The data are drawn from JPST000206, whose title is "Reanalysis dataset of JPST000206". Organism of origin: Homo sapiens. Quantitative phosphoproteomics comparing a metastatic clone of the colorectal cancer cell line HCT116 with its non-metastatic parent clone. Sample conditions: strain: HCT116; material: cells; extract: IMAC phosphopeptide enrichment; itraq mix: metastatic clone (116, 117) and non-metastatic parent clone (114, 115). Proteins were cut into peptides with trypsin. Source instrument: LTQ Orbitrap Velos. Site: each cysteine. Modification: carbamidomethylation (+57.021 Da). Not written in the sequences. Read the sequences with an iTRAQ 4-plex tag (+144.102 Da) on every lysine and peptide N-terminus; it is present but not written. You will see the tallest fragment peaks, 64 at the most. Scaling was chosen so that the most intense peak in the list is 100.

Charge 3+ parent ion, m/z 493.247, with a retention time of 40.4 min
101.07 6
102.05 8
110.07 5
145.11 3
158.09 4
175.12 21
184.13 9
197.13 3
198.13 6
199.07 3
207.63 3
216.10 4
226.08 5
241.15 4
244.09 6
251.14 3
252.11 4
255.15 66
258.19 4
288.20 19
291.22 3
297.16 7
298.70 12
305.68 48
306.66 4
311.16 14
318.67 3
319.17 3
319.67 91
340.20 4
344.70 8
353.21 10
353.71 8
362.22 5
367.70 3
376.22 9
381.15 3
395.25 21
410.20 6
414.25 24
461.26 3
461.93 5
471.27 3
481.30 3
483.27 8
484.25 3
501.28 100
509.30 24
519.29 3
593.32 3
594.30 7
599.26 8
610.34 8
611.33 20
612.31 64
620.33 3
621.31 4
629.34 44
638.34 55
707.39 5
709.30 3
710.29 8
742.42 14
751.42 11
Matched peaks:
immonium Q: 101.07
immonium E: 102.05
immonium H: 110.07
tag ion: 145.11
y1-NH3: 158.09
y1: 175.12
b2²⁺: 198.13
y4-H3PO4²⁺: 207.63
int QS: 216.10
int NE-H2O: 226.08
int NE: 244.09
y5-H3PO4²⁺: 251.14
int HN: 252.11
b3²⁺: 255.15
b1: 258.19
y2: 288.20
b4-NH3²⁺: 311.16
b4²⁺: 319.67
b5-NH3²⁺: 367.70
b5²⁺: 376.22
int HNE: 381.15
b2: 395.25
y4-H3PO4: 414.25
a3: 481.30
y5-H3PO4: 501.28
b3: 509.30
y5: 599.26
a4: 610.34
b4-H2O: 620.33
b4-NH3: 621.31
y6-H3PO4: 629.34
b4: 638.34
y6-H2O: 709.30
y6-NH3: 710.29
y7-H3PO4: 742.42
b5: 751.42
Proposed sequence: LHNELQSGS[+79.9663]LR
How sure: confident, 98%
PTMs: phosphorylation on S9
Formula: C56[13C]3H101N19[15N]O22P
Cleavages seen: 8 of 10
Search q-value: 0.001